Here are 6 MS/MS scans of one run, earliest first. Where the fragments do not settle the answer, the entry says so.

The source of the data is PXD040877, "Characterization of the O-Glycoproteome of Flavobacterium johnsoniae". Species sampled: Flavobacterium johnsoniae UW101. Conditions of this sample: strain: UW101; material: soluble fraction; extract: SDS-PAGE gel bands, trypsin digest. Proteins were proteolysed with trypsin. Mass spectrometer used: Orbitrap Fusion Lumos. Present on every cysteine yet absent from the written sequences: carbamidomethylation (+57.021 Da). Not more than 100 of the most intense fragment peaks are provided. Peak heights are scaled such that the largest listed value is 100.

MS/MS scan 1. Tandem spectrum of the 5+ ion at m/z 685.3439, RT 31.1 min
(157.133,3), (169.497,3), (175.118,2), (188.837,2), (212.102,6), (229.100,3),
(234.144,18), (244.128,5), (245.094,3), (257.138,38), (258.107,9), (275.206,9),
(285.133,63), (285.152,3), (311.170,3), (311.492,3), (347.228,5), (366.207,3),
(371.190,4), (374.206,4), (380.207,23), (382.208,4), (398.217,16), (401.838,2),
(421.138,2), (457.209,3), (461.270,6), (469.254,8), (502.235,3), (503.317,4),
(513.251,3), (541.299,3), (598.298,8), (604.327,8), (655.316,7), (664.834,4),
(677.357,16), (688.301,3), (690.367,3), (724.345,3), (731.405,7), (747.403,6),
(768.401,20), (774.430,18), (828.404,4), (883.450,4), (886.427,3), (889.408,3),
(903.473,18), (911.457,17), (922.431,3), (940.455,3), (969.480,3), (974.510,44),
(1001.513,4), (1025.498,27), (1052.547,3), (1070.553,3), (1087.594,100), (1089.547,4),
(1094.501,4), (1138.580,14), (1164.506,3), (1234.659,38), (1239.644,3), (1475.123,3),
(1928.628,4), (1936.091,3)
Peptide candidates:
* GAEMIAHTIKPNVAIVTDVCHDTTTPM[+15.9949]IDKK, toss-up, 50%
* GAEM[+15.9949]IAHTIKPNVAIVTDVCHDTTTPMIDKK, long shot, 5%
* none of these, toss-up, 45%
Same sequence; the site is what is uncertain.
Explained peaks under the best match: 974.510 y26+++, 275.206 y2, 258.107 b3, 747.403 y6, 503.317 y4, 374.206 y6++, 1052.547 b10, 889.408 y15++, 502.235 b5

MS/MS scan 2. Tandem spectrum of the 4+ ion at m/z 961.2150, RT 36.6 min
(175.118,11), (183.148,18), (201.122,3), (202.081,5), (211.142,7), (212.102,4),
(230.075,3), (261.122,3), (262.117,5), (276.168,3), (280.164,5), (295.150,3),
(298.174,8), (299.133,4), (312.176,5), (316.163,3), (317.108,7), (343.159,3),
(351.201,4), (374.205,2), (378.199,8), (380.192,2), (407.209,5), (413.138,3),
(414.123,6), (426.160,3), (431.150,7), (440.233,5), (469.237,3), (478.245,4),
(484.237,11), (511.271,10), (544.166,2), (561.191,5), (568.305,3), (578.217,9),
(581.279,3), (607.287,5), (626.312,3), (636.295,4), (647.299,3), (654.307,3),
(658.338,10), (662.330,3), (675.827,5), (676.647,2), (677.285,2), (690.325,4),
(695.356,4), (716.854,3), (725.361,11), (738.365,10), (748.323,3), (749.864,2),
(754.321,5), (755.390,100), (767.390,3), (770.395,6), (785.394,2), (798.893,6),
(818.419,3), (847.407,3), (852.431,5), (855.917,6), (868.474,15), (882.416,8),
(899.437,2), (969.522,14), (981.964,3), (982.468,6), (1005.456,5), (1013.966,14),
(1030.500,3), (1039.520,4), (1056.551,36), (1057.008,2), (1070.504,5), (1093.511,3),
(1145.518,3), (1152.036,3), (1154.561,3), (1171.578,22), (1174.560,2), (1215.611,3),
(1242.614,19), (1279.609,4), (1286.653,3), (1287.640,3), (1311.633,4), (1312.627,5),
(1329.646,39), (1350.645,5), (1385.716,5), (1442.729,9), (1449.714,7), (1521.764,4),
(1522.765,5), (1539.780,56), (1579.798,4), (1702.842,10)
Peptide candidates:
* KFMAEM[+15.9949]KPNSVAVFNSNDIYPISADSTLPFAQHR, near certain, 99%
Explained peaks: 755.390 y6, 1539.780 y14, 1329.646 y12, 1056.551 y9, 1171.578 y10, 1242.614 y11, 183.148 int. PI-CO, 868.474 y7, 969.522 y8, 1013.966 b18++, 175.118 y1, 725.361 b13++, 484.237 int. PISAD, 511.271 y4, 738.365 y6-NH3, 1702.842 y15, 658.338 y5, 1442.729 y13, 298.174 int. PIS, 882.416 b7, 378.199 y6++, 1449.714 b13, 211.142 int. PI, 317.108 int. SND, 431.150 int. NSND, 855.917 b15++, 798.893 b14++, 770.395 y14++, 280.164 int. PIS-H2O, 312.176 y2, 754.321 b6, 1522.765 y14-NH3, 675.827 b12++, 1350.645 b12, 407.209 b3, 1385.716 b13-CH4SO, 1070.504 b19++, 202.081 int. NS, 1005.456 b18-NH3++, 607.287 b5, 440.233 y3, 1312.627 y12-NH3, 262.117 int. FN, 1279.609 b11, 690.325 b6-CH4SO, 1039.520 y9-NH3, 478.245 b4, 299.133 int. PNS, 1521.764 y14-H2O, 212.102 int. PN, 1311.633 y12-H2O, 261.122 int. YP, 1286.653 b12-CH4SO, 1152.036 b20++, 1093.511 b9, 469.237 int. PNSVA, 716.854 b13-NH3++, 581.279 int. PFAQH, 818.419 b7-CH4SO, 343.159 int. NDI, 1215.611 b11-CH4SO, 276.168 b2, 847.407 b15-NH3++, 316.163 int. PFA, 568.305 int. PNSVAV, 230.075 int. ND, 201.122 int. IS, 295.150 y2-NH3, 1154.561 y10-NH3, 374.205 int. IYP, 899.437 b16++

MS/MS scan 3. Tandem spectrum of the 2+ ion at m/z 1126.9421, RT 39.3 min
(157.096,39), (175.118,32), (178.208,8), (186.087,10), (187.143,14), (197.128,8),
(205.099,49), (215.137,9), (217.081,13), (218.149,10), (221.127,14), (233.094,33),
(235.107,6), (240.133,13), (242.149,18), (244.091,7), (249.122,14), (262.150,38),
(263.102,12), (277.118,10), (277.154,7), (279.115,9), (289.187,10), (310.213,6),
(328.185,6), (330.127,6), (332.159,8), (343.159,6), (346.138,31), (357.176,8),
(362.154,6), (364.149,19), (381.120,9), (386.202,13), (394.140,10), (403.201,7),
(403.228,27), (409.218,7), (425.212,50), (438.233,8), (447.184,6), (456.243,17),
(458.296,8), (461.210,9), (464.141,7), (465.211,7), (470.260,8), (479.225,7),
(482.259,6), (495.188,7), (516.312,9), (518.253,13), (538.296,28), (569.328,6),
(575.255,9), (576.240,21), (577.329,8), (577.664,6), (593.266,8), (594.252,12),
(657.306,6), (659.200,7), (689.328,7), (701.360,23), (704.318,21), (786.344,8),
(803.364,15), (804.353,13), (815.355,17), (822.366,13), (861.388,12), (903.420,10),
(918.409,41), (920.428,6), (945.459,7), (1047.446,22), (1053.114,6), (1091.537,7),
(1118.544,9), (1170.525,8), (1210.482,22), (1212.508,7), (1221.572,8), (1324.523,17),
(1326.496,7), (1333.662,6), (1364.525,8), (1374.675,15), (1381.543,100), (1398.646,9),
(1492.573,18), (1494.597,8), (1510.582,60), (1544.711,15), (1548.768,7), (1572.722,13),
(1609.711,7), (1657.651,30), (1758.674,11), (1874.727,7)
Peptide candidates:
* TM[+15.9949]FDTFEGNM[+15.9949]EGCYLYSR, near certain, 99%
Explained peaks: 425.212 y3, 918.409 y7, 262.150 y2, 175.118 y1, 538.296 y4, 701.360 y5, 1047.446 y8, 861.388 y6, 332.159 b3-CH4SO, 1494.597 y12, 447.184 b4-CH4SO

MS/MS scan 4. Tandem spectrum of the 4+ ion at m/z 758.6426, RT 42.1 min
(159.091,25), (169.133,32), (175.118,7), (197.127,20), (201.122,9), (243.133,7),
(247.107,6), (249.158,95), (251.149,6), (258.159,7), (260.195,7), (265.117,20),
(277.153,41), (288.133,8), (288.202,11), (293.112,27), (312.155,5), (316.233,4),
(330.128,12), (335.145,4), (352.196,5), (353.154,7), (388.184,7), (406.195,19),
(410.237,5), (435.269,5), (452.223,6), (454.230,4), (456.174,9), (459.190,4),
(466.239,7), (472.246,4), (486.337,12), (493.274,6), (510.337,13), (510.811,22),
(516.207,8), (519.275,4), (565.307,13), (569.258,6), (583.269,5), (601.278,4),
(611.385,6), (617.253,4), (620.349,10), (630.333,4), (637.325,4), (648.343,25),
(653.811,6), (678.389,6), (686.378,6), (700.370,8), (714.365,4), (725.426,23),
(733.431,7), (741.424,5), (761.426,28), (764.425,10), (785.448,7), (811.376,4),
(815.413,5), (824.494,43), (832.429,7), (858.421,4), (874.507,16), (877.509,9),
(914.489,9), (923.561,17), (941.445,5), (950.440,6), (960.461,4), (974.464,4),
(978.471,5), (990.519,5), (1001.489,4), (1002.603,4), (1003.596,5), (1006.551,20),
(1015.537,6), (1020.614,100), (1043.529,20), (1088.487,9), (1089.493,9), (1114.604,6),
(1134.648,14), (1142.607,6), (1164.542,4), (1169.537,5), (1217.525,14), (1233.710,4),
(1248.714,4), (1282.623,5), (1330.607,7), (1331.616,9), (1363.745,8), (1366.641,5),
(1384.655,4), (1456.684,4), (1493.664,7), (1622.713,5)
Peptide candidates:
* LYEYLEDDKLTWVDDIPVVNTHIIK, near certain, 99%
Explained peaks: 1020.614 y9, 249.158 a2, 824.494 y7, 277.153 b2, 169.133 int. PV-CO, 293.112 int. YE, 159.091 Imm-W, 648.343 int. PVVNTH, 725.426 y6, 510.811 y9++, 265.117 int. YE-CO, 197.127 int. PV, 406.195 b3, 923.561 y8, 510.337 y4, 330.128 int. VDD, 456.174 int. YEY, 516.207 int. WVDD, 288.133 int. TW, 1363.745 y12, 243.133 int. LE, 353.154 int. NTH, 466.239 int. NTHI, 260.195 y2, 388.184 b3-H2O, 452.223 int. VNTH, 251.149 int. HI, 611.385 y5, 569.258 b4, 1003.596 y9-NH3, 410.237 int. PVVN, 352.196 int. THI, 1282.623 b10, 1169.537 b9, 1366.641 b11-NH3, 1248.714 y11, 811.376 b6, 1002.603 y9-H2O, 335.145 int. NTH-H2O

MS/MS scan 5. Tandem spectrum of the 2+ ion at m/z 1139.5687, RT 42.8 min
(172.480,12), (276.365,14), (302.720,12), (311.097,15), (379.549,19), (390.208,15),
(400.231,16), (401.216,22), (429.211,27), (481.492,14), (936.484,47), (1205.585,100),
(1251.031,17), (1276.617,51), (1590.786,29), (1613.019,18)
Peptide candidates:
* QFGIEITNVAPGDFATNIASGR, toss-up, 60%
* none of these, toss-up, 40%
Explained peaks: 1205.585 y12, 1276.617 y13, 936.484 y9, 1590.786 y16, 429.211 b4-NH3, 390.208 y4

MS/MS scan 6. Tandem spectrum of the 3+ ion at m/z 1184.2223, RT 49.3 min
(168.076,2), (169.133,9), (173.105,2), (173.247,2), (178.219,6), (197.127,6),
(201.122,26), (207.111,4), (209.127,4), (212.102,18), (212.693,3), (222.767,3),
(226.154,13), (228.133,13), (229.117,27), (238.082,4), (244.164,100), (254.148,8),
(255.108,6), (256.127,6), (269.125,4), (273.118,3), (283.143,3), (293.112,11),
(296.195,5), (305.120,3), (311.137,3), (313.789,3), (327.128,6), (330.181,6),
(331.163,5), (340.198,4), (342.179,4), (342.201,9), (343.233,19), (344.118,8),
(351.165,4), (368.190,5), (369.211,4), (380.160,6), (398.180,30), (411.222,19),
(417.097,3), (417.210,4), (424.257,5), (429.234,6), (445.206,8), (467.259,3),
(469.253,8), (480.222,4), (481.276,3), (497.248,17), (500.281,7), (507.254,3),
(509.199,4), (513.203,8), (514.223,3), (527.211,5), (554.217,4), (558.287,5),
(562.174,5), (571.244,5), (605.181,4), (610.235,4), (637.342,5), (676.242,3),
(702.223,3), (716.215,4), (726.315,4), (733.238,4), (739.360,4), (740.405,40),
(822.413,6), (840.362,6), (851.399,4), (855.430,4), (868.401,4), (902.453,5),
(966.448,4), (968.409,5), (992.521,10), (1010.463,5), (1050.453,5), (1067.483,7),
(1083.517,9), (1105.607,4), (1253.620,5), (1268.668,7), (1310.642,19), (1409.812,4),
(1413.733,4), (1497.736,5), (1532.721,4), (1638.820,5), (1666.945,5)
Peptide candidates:
* DLLSFYEYDGDNGPVVQGSALGGLNNDPNWVPK, very likely, 90%
Explained peaks: 244.164 y2, 740.405 y6, 398.180 int. PNW, 229.117 b2, 201.122 a2, 411.222 b4-H2O, 1310.642 y12, 343.233 y3, 212.102 int. PN, 497.248 int. PNWV, 226.154 y2-H2O, 228.133 int. VQ, 293.112 int. YE, 169.133 int. PV-CO, 342.201 b3, 1083.517 y9, 513.203 int. DPNW, 254.148 int. GPV, 344.118 int. NND, 255.108 int. QGS-H2O, 429.234 b4, 197.127 int. PV, 327.128 int. NDP, 368.190 int. NGPV, 558.287 b5-H2O, 424.257 int. PVVQ, 527.211 int. SFYE, 1638.820 y16, 1253.620 y11, 296.195 int. PVV, 855.430 y7, 739.360 b6, 269.125 int. NGP, 868.401 b7, 273.118 int. QGS, 311.137 int. FY, 283.143 int. FY-CO, 481.276 int. PVVQG